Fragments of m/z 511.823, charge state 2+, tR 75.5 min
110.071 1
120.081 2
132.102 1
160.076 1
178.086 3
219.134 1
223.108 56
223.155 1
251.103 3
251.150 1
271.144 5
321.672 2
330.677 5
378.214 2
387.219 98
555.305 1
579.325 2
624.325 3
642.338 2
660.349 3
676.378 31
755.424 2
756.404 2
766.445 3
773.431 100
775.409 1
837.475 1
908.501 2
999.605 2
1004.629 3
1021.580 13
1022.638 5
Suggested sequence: HLQLKTLGL
Match probability: 0.80
Observed mass: 1021.631 Da
Peaks accounted for:
ion	m/z
p	1022.638
y(1)	132.102
b(2)	251.150
a(2)	223.155
immonium H	110.071

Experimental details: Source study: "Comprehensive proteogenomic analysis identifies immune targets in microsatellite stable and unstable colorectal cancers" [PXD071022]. The material is from Homo sapiens. Conditions of this sample: material: primary tumor tissue (colon); clinical group: colorectal adenocarcinoma; extract: HLA class I peptides (W6/32 immunoprecipitation). Data were acquired on peptides that had not been treated with a protease. Spectra from Orbitrap Ascend.